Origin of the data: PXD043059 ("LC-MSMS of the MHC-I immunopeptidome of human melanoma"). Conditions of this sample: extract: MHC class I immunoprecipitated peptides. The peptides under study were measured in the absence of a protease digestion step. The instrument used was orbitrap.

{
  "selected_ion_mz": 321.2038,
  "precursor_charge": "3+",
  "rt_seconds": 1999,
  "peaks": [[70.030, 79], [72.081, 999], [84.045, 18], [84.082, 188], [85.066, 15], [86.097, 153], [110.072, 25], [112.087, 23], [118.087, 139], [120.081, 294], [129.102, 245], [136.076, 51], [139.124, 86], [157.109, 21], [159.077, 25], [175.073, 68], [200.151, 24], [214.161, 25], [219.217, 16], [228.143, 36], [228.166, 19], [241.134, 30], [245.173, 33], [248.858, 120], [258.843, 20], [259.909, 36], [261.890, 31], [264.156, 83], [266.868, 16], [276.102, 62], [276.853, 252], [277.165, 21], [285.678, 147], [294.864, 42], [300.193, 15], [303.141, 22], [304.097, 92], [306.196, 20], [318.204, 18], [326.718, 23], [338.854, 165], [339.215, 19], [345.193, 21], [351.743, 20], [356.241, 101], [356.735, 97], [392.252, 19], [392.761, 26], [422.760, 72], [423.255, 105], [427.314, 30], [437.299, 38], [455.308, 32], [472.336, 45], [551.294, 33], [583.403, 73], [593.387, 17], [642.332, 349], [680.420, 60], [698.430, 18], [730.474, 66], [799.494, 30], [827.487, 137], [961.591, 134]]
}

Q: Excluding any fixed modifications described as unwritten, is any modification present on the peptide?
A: No modifications to list.

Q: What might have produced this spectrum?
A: RAKVKFNV 99%

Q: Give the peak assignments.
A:
immonium V	72.081
immonium K-NH3	84.082
immonium R-NH3	112.087
y1	118.087
immonium F	120.081
a2	200.151
b2	228.143
b3-NH3	339.215
b3	356.241
b6-H2O^2+	356.735
b7^2+	422.760
a4	427.314
b4-H2O	437.299
b4	455.308
b5	583.403
b6	730.474
b7-NH3	827.487
p	961.591

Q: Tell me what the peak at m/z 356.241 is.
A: m/z 356.241 is b3: the first 3 residues (RAK), charge 1+.

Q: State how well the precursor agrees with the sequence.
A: The expected m/z is 321.2029, making the error +2.8 ppm.

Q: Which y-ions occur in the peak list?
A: y1.

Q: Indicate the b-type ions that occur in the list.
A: b2, b3, b4, b5, b6 and b7.